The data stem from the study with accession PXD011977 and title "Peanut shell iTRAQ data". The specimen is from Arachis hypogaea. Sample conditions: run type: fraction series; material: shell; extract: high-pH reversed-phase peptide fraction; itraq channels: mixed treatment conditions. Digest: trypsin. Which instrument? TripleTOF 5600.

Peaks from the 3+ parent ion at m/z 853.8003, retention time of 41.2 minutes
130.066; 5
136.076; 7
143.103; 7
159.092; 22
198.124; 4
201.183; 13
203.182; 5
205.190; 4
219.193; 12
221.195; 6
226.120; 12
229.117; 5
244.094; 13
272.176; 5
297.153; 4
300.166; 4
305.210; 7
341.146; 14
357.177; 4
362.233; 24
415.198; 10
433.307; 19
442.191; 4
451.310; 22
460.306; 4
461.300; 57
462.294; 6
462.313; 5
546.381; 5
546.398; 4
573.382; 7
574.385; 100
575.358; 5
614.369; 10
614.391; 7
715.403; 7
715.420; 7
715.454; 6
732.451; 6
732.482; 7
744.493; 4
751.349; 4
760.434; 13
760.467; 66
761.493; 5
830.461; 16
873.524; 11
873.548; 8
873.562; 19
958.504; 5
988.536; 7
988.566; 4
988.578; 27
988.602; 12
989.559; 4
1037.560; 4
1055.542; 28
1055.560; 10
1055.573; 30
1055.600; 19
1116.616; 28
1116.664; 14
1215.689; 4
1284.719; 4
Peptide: [iTRAQ8plex]-GVIWLDQVSAMPQDTYK[iTRAQ8plex] (prob. 99%)
Modifications: an iTRAQ 8-plex tag on the N-terminus and an iTRAQ 8-plex tag on K17 | Formula: C102[13C]14H183N27[15N]2O33S | Error: +4.9 ppm | Matched intensity: 65% | Cleavages seen: 14 of 16 | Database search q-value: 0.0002 | Organism: Arachis hypogaea
Ion assignments:
- 136.076: Imm-Y
- 159.092: Imm-W
- 198.124: int PQ-CO
- 226.120: int PQ
- 229.117: int LD
- 244.094: int DQ
- 305.210: cleaved tag
- 341.146: int PQD
- 357.177: int LDQ
- 362.233: b1
- 415.198: int WLD
- 433.307: a2
- 442.191: int PQDT
- 451.310: y1
- 461.300: b2
- 546.398: a3
- 574.385: b3
- 614.391: y2
- 715.420: y3
- 760.467: b4
- 830.461: y4
- 873.548: b5
- 958.504: y5
- 988.578: b6
- 1037.560: y6-H2O
- 1055.573: y6
- 1116.616: b7
- 1215.689: b8
- 1284.719: b9-H2O